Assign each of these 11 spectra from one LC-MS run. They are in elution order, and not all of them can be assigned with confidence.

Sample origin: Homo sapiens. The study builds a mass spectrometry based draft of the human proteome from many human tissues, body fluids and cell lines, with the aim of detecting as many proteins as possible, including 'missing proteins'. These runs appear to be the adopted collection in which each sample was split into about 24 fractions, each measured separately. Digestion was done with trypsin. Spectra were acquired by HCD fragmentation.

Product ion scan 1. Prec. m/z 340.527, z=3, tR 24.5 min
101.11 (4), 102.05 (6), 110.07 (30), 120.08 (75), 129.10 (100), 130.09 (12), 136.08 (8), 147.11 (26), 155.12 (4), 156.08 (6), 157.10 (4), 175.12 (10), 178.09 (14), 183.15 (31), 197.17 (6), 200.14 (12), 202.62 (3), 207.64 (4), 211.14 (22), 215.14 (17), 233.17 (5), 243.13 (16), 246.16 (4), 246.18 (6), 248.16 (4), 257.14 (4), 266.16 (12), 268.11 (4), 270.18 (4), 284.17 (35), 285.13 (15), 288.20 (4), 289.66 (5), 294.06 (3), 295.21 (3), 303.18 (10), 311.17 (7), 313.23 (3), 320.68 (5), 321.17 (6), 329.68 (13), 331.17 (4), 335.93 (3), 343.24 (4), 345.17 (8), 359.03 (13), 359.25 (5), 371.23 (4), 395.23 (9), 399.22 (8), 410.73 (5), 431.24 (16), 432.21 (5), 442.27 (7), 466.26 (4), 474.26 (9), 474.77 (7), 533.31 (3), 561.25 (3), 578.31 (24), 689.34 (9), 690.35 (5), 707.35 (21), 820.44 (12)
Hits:
#1 AKLEFFHK (prob. 99%)
Calculated monoisotopic mass: 1018.5600 Da
Organism: Homo sapiens
Fragment matches: 129.10: y1-H2O, 120.08: F immonium, 284.17: y2, 110.07: H immonium, 147.11: y1, 578.31: y4, 707.35: y5, 215.14: int(LE-CO), 431.24: y3, 243.13: int(LE), 285.13: int(FH), 130.09: y1-NH3, 266.16: y2-H2O, 820.44: y6, 200.14: b2, 689.34: y5-H2O, 345.17: y5-H2O++, 442.27: b4, 474.77: y7++, 102.05: E immonium, 410.73: y6++, 432.21: int(FFH), 289.66: y4++, 466.26: y7-NH3++, 101.11: K immonium, 257.14: int(FH-CO), 295.21: b3-H2O, 313.23: b3

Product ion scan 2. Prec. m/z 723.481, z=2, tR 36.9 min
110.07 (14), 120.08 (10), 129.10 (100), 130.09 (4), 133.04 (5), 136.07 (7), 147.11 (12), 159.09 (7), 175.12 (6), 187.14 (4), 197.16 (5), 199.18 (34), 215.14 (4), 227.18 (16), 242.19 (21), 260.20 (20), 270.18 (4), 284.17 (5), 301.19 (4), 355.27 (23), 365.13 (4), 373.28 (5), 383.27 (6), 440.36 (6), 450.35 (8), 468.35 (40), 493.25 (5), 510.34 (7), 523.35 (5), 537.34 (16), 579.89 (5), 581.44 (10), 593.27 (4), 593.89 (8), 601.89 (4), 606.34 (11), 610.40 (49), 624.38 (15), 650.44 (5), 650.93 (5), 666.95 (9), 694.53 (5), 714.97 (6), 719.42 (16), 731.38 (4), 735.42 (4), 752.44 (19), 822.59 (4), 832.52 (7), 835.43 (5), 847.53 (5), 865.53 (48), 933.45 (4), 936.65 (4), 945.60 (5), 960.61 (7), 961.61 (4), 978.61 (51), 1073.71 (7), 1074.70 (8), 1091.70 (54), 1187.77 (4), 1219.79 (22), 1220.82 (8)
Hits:
#1 LLKLILQNHILK (prob. 99%)
Calculated monoisotopic mass: 1444.9494 Da
Organism: Homo sapiens
Fragment matches: 129.10: y1-H2O, 1091.70: y9, 978.61: y8, 610.40: y10++, 865.53: y7, 468.35: b4, 199.18: a2, 355.27: b3, 1219.79: y10, 242.19: y2-H2O, 260.20: y2, 752.44: y6, 227.18: b2, 537.34: b9++, 624.38: y5, 110.07: H immonium, 147.11: y1, 581.44: b5, 666.95: y11++, 450.35: b4-H2O, 593.89: b10++, 510.34: y4, 440.36: a4, 714.97: prec-NH3++, 493.25: int(LQNH), 373.28: y3, 735.42: y6-NH3, 601.89: y10-NH3++, 130.09: y1-NH3, 822.59: b7

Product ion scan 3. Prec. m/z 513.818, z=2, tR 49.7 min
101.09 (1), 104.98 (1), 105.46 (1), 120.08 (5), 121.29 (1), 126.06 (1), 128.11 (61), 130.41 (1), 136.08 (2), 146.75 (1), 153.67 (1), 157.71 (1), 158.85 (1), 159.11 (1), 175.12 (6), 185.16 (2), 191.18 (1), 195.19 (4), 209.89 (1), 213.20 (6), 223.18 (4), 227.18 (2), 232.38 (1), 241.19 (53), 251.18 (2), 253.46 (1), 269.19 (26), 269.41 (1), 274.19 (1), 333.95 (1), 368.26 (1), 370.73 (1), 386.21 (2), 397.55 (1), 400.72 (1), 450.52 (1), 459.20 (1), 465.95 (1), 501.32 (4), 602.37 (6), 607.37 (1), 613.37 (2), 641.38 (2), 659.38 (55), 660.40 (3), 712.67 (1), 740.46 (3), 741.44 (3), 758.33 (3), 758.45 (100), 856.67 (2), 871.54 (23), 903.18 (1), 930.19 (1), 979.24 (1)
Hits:
#1 [Acetyl]-ILVGTNLVR (prob. 99%)
Calculated monoisotopic mass: 1025.6233 Da
Organism: Homo sapiens
Fragment matches: 758.45: y7, 128.11: a1, 659.38: y6, 241.19: a2, 269.19: b2, 871.54: y8, 602.37: y5, 175.12: y1, 501.32: y4, 641.38: y6-H2O, 251.18: b2-H2O, 368.26: b3, 274.19: y2

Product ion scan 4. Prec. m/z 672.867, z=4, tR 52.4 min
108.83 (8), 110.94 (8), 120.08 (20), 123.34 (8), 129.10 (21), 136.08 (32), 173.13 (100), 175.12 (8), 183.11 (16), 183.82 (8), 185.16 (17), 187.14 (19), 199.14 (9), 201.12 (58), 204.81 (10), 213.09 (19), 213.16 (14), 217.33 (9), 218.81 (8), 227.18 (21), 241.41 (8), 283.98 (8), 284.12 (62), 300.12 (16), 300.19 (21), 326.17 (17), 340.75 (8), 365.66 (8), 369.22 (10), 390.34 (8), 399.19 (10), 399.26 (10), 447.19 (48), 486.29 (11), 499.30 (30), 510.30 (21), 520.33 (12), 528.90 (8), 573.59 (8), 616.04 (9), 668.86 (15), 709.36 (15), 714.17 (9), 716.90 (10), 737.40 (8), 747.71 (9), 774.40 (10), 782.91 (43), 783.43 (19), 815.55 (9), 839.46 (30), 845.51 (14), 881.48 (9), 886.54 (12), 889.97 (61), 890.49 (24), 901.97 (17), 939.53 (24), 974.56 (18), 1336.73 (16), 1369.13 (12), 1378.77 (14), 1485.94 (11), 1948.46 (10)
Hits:
#1 TVVVSPDIVTIDLNTFEFAKPVQR (prob. 99%)
Calculated monoisotopic mass: 2687.4534 Da
Organism: Homo sapiens
Fragment matches: 173.13: a2, 889.97: y15++, 201.12: b2, 782.91: y13++, 499.30: y4, 839.46: y14++, 939.53: y16++, 300.19: b3, 120.08: F immonium, 213.09: int(PD), 974.56: y8, 326.17: int(PDI), 185.16: int(IV-CO), 1336.73: y11, 300.12: int(SPD), 183.11: b2-H2O, 668.86: y11++, 213.16: int(IV), 845.51: y7, 486.29: b5, 399.26: b4, 399.19: int(VSPD), 774.40: y13-NH3++, 199.14: int(VV), 881.48: y15-NH3++, 175.12: y1

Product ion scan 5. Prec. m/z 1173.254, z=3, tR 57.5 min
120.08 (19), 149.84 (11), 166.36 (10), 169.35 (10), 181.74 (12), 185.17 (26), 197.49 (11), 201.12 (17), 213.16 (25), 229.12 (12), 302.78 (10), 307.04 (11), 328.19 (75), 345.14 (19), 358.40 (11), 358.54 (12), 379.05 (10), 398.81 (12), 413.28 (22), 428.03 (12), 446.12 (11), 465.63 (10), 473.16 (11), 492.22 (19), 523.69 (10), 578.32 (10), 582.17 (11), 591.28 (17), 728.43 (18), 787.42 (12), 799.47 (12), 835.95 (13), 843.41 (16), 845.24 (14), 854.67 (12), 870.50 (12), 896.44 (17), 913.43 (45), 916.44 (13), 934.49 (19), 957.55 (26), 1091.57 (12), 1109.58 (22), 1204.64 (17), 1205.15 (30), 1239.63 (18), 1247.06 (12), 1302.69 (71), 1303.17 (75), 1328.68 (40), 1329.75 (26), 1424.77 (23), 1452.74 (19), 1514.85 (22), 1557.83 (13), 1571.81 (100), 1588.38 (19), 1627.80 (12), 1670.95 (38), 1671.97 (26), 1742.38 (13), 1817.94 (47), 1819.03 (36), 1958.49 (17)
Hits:
#1 VLDINDNEPVFTQDVFVGSVEELSAAHTLVMK isolated at M+1 (prob. 70%)
#2 VLDINDNEPVFTQ[Deamidated]DVFVGSVEELSAAHTLVMK (prob. 20%)
Organism: Homo sapiens
Fragment matches, taking the likeliest candidate: 1571.81: y15, 328.19: b3, 1302.69: y24++, 1817.94: y17, 913.43: b8, 1328.68: y12, 185.17: a2, 213.16: b2, 345.14: int(TQD), 120.08: F immonium, 728.43: y6, 835.95: y16++, 473.16: int(NDNE)

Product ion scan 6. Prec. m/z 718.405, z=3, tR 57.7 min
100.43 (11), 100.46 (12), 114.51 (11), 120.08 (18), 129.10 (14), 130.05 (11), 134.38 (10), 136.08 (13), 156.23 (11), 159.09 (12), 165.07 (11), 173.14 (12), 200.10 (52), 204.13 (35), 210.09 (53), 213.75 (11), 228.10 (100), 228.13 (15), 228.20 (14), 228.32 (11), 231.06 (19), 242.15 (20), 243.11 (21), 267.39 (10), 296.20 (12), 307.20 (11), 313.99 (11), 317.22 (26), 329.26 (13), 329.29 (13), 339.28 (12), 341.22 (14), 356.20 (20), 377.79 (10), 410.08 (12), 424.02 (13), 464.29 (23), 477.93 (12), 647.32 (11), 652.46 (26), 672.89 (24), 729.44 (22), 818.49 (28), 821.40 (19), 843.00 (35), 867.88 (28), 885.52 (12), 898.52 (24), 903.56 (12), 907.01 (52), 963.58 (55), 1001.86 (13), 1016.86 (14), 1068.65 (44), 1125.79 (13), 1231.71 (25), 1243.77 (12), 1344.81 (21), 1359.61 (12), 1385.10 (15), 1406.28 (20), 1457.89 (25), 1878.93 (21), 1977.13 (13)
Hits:
#1 [Acetyl]-NALQNIILYHLTPGVFIGK (prob. 99%)
Calculated monoisotopic mass: 2152.2045 Da
Organism: Homo sapiens
Fragment matches: 228.10: b2, 963.58: y17++, 210.09: b2-H2O, 200.10: a2, 907.01: y16++, 1068.65: y10, 204.13: y2, 843.00: y15++, 818.49: y8, 317.22: y3, 1457.89: y13, 1231.71: y11, 898.52: y16-NH3++, 672.89: y12++, 464.29: y4, 729.44: y13++, 243.11: int(QN), 242.15: int(LQ), 356.20: int(LQN), 120.08: F immonium, 228.13: int(NI), 129.10: y1-H2O, 136.08: Y immonium

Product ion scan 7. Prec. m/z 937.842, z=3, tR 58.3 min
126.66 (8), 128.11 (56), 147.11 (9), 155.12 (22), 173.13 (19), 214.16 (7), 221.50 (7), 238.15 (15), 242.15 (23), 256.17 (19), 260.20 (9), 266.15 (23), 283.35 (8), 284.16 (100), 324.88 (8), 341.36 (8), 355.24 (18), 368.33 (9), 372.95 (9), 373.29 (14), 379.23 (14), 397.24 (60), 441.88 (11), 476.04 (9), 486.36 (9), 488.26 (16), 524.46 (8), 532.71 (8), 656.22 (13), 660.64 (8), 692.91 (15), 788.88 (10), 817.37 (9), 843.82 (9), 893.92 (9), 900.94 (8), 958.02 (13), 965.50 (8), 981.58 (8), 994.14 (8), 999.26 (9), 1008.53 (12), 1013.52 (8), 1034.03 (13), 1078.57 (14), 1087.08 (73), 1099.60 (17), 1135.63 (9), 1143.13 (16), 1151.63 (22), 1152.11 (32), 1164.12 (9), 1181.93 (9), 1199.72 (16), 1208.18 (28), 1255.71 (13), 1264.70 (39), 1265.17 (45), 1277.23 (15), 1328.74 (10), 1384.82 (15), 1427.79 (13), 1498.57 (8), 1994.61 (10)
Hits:
#1 [Acetyl]-LQLLEPFDKWDGKDLEDLQILIK (prob. 90%)
Calculated monoisotopic mass: 2810.5106 Da
Organism: Homo sapiens
Fragment matches: 284.16: b2, 1087.08: y18++, 397.24: b3, 128.11: a1, 1264.70: y21++, 242.15: int(QL), 266.15: b2-H2O, 256.17: a2, 355.24: int(QLL), 488.26: int(PFDK), 692.91: y12++, 1384.82: y12, 373.29: y3, 1078.57: y18-NH3++, 379.23: b3-H2O, 486.36: y4, 260.20: y2, 147.11: y1, 214.16: int(QL-CO)

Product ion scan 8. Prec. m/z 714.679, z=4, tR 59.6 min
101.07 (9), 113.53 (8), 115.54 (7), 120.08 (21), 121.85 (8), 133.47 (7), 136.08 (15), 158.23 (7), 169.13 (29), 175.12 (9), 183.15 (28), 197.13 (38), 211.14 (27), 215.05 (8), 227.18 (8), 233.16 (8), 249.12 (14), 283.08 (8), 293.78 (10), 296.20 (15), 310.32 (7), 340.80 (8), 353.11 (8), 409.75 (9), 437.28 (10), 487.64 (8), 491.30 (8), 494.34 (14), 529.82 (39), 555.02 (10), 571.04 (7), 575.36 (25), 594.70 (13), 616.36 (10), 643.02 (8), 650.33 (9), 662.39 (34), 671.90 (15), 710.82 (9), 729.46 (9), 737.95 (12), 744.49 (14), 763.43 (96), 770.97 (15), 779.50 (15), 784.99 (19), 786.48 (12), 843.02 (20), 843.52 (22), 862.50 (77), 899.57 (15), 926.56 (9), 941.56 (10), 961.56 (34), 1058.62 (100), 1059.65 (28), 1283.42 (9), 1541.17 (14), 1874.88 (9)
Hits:
#1 LPLGLLLHPFKDLVQLPVVTSSTIVR (prob. 90%)
Calculated monoisotopic mass: 2854.7048 Da
Organism: Homo sapiens
Fragment matches: 1058.62: y10, 763.43: y7, 862.50: y8, 529.82: y10++, 197.13: int(PV), 662.39: y6, 961.56: y9, 169.13: int(PV-CO), 183.15: a2, 211.14: b2, 575.36: y5, 843.52: b15++ isotope, 120.08: F immonium, 843.02: b15++, 296.20: int(PVV), 494.34: b5, 101.07: Q immonium, 729.46: b13++, 175.12: y1, 227.18: int(LL)

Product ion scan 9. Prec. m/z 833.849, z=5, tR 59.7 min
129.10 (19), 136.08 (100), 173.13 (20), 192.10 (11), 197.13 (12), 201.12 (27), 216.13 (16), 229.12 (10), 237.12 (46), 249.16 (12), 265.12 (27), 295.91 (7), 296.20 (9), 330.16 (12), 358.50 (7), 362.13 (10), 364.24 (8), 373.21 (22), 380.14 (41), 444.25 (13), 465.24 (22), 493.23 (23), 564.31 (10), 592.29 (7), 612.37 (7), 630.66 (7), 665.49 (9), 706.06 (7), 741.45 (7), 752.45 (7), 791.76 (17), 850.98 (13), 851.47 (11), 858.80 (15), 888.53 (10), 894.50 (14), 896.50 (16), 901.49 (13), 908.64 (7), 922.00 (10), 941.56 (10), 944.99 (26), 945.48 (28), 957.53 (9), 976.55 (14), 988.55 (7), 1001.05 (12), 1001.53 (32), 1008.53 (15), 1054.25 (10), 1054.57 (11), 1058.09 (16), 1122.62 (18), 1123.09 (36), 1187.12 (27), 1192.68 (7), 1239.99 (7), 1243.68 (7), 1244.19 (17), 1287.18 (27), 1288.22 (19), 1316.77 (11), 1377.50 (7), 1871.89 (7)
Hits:
#1 YTDLVTVSKPVIYISIEEIISTHSLLLEHQDAIAPEK (prob. 90%)
Calculated monoisotopic mass: 4164.2246 Da
Organism: Homo sapiens
Fragment matches: 136.08: Y immonium, 237.12: a2, 380.14: b3, 1001.53: y18++, 201.12: int(VT), 1287.18: y23++, 265.12: b2, 1187.12: y21++, 944.99: y17++, 493.23: b4, 373.21: y3, 465.24: a4, 173.13: int(VT-CO), 129.10: y1-H2O, 1244.19: y22++ isotope, 791.76: y21+++, 216.13: int(SK), 1058.09: y19++, 1008.53: y9, 901.49: y16++, 444.25: y4, 197.13: int(PV), 330.16: int(TDL), 1316.77: b12, 362.13: b3-H2O, 229.12: int(DL), 1243.68: y22++, 592.29: b5

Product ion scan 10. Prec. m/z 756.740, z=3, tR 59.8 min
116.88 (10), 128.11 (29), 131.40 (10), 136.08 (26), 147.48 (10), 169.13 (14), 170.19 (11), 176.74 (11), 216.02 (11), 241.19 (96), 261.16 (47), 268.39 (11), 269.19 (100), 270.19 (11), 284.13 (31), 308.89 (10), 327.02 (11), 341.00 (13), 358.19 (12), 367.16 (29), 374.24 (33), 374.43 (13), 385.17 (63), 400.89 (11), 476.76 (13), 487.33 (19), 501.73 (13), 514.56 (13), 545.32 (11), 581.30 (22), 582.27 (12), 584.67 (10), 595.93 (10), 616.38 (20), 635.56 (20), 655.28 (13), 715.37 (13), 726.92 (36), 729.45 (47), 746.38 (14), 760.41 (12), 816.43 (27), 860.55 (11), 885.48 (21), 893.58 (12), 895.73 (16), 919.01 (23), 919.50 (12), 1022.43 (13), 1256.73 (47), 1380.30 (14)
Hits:
#1 [Acetyl]-LLYPADTPVGNDQLLEILNK (prob. 90%)
Calculated monoisotopic mass: 2267.2049 Da
Organism: Homo sapiens
Fragment matches: 269.19: b2, 241.19: a2, 261.16: y2, 729.45: y6, 726.92: y13++, 374.24: y3, 284.13: int(PAD), 128.11: a1, 816.43: b7, 136.08: Y immonium, 919.01: y17++, 581.30: int(PADTPV), 616.38: y5, 487.33: y4, 715.37: b6

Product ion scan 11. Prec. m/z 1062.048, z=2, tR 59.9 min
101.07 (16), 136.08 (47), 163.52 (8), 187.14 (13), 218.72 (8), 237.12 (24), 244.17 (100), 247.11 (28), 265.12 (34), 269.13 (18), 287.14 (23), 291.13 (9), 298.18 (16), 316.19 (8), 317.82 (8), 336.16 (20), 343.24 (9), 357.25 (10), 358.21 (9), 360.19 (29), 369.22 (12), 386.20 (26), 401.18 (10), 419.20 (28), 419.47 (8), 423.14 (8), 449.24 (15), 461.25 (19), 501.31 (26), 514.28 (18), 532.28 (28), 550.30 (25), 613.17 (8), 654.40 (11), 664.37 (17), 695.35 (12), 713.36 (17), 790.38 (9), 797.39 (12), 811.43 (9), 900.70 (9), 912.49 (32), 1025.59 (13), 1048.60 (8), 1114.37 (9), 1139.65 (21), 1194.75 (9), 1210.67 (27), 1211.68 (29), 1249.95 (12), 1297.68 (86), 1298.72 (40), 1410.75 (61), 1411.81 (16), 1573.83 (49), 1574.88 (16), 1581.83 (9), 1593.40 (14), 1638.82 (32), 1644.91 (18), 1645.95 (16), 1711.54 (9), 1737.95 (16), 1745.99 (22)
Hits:
#1 YTITAYLSANITFYTGVPK (prob. 90%)
Calculated monoisotopic mass: 2122.0987 Da
Organism: Homo sapiens
Fragment matches: 244.17: y2, 1297.68: y12, 1410.75: y13, 1573.83: y14, 136.08: Y immonium, 265.12: b2, 912.49: y8, 360.19: b3-H2O, 532.28: b5-H2O, 247.11: b2-H2O, 386.20: int(LSAN), 501.31: y5, 550.30: b5, 237.12: a2, 336.16: int(TAY), 461.25: b4-H2O, 664.37: y6, 713.36: b6, 298.18: int(TIT-H2O), 449.24: int(ITAY), 695.35: b6-H2O, 343.24: y3, 811.43: y7, 316.19: int(TIT)